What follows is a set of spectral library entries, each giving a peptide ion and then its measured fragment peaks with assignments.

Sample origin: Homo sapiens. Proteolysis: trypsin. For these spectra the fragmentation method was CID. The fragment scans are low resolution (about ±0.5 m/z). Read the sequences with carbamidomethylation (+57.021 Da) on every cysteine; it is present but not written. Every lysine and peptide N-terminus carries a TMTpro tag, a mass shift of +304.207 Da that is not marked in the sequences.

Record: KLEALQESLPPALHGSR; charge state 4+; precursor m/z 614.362
> 327.08/0.08
> 369.25/0.09 "b(1)²⁺ or y(7)²⁺"
> 388.44/0.07
> 388.91/0.05
> 407.27/0.06
> 417.62/0.84 "y(8)²⁺"
> 418.09/0.44
> 418.54/0.04
> 419.09/0.04
> 431.18/0.05
> 451.26/0.11
> 474.30/0.22 "y(9)²⁺"
> 479.24/0.22
> 490.25/0.06
> 491.53/0.05
> 497.32/0.32
> 498.00/0.05
> 502.97/0.05
> 503.47/0.06
> 525.77/0.25 "b(4)²⁺"
> 526.21/0.05
> 535.05/0.07
> 573.20/0.04
> 578.36/0.04
> 579.34/0.08
> 582.30/0.23 "y(11)²⁺ or b(5)²⁺"
> 582.82/0.15
> 583.33/0.06
> 587.98/0.06
> 592.73/0.05
> 593.24/0.12
> 593.72/0.05
> 596.27/0.14
> 596.90/0.04
> 598.50/0.06
> 599.31/0.05
> 601.26/0.04
> 602.67/0.05
> 605.29/0.12
> 605.78/0.04
> 607.89/0.05
> 646.31/0.20 "y(12)²⁺ or b(6)²⁺"
> 646.79/0.07
> 695.88/0.05
> 710.95/0.14 "b(7)²⁺"
> 737.36/0.17 "y(7)"
> 738.36/0.07
> 745.38/0.45 "b(8)-H2O²⁺"
> 745.86/0.20
> 746.37/0.11
> 754.42/0.25 "b(8)²⁺"
> 754.89/0.14
> 755.44/0.05
> 765.64/0.05
> 801.90/0.40
> 802.38/0.25
> 802.98/0.07
> 810.90/0.35
> 811.43/0.37 "b(9)²⁺"
> 811.97/0.06
> 834.44/1.00 "y(8)"
> 835.38/0.33 "y(8) M+1"
> 836.43/0.04
> 947.47/0.04 "y(9)"
Confidence: 0.99

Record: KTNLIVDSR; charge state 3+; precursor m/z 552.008
> 175.04/0.02
> 230.10/0.02
> 245.12/0.03 "y(2)-NH3"
> 261.76/0.04
> 262.11/0.44 "y(2)"
> 262.53/0.02
> 263.10/0.04
> 305.20/0.02
> 369.26/0.02 "b(1)²⁺"
> 387.20/0.04
> 388.31/0.02
> 451.28/0.05
> 468.22/0.03
> 476.81/0.04 "b(3)²⁺"
> 508.26/0.03
> 519.75/0.07
> 520.31/0.04
> 522.23/0.03
> 530.49/0.02
> 533.33/0.04 "b(4)²⁺"
> 534.29/0.04
> 543.25/0.02
> 543.70/0.01
> 546.28/0.03
> 581.30/0.02
> 589.82/0.07 "b(5)²⁺"
> 590.30/0.03
> 635.22/0.01
> 635.56/0.02
> 639.35/0.03 "b(6)²⁺"
> 639.84/0.03
> 652.42/0.01
> 696.39/0.06
> 696.88/1.00 "b(7)²⁺"
> 697.37/0.56
> 697.86/0.12
> 712.79/0.01
> 740.34/0.02
> 740.85/0.02
> 746.84/0.03
> 747.38/0.05
> 747.90/0.08
> 748.76/0.12
> 749.37/0.12
> 749.87/0.13
> 750.39/0.15
> 750.96/0.05
> 762.41/0.01
> 873.43/0.02
> 941.51/0.02
> 942.59/0.04
> 943.51/0.01
> 944.55/0.02
> 945.48/0.03
> 946.46/0.03
> 947.55/0.05
> 948.55/0.06
> 949.49/0.02
> 1232.67/0.02
> 1235.65/0.01
> 1236.63/0.01
> 1237.68/0.03
> 1238.71/0.02
> 1239.79/0.01
Confidence: 0.98

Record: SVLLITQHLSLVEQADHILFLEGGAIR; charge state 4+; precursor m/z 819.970
> 451.37/0.13
> 473.27/0.24 "y(5)"
> 584.81/0.09
> 590.28/0.11
> 598.87/0.37 "b(8)²⁺"
> 599.49/0.10
> 602.31/0.22 "y(6)"
> 604.37/0.25 "b(3)"
> 613.32/0.14 "y(11)²⁺"
> 655.34/0.34 "b(9)²⁺"
> 655.89/0.10
> 698.87/0.14 "b(10)²⁺"
> 715.36/0.33 "y(7)"
> 716.42/0.11 "y(7) M+1"
> 717.43/0.42 "b(4)"
> 718.51/0.11 "b(4) M+1"
> 721.16/0.36
> 721.73/0.10
> 730.39/0.48 "b(17)³⁺"
> 730.70/0.35
> 731.05/0.14
> 740.30/0.15
> 746.39/0.20
> 747.30/0.09
> 758.96/0.14
> 761.95/0.12
> 768.05/0.30
> 768.43/0.34 "b(18)³⁺"
> 768.87/0.11
> 793.20/0.10
> 802.40/0.31
> 804.93/0.13
> 805.66/0.41
> 806.23/0.26
> 811.02/0.11
> 830.55/0.16 "b(5)"
> 854.75/0.17
> 855.11/0.11
> 862.43/0.49 "y(8)"
> 863.50/0.21 "y(8) M+1"
> 869.47/0.15 "b(13)²⁺"
> 913.69/0.09
> 931.59/0.13 "b(6)"
> 934.18/0.11
> 935.81/0.10
> 940.95/0.10 "y(17)²⁺"
> 975.57/1.00 "y(9)"
> 976.51/0.33 "y(9) M+1"
> 984.49/0.39 "y(18)²⁺"
> 985.03/0.38
> 985.59/0.13
> 1025.96/0.09
> 1026.49/0.35 "b(16)²⁺"
> 1027.02/0.29
> 1027.49/0.11
> 1041.06/0.46 "y(19)²⁺"
> 1041.66/0.61
> 1059.59/0.15 "b(7)"
> 1088.62/0.23 "y(10)"
> 1089.62/0.11 "y(10) M+1"
> 1109.52/0.29 "y(20)²⁺"
> 1110.05/0.20
> 1174.03/0.08
> 1224.03/0.09
Confidence: 0.99